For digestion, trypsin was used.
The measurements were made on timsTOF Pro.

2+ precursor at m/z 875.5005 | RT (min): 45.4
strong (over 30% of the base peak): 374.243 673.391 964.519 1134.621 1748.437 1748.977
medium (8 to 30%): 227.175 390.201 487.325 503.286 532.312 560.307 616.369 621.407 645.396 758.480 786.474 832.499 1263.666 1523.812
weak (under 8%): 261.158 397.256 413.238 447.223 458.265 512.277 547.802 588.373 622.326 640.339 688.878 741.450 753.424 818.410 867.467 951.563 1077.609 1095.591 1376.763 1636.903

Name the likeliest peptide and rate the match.
ILFLEGLPNLQDLHK, secure, 99%

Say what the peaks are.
{"y_8": 964.519, "b_6": 673.391, "y_10": 1134.621, "b_3": 374.243, "b_7": 786.474, "int. LFLE": 503.286, "y_13": 1523.812, "y_11": 1263.666, "a_7": 758.480, "b_5": 616.369, "a_6": 645.396, "int. FLE": 390.201, "b_4": 487.325, "b_2": 227.175, "y_6": 753.424, "y_4": 512.277, "int. FLEG": 447.223, "y_12 2+": 688.878, "y_5": 640.339, "y_9": 1077.609, "a_5": 588.373, "y_3": 397.256, "int. LF": 261.158, "y_7": 867.467, "y_14": 1636.903, "int. LEGL": 413.238, "y_5-H2O": 622.326}

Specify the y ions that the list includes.
y3, y4, y5, y6, y7, y8, y9, y10, y11, y12, y13 and y14.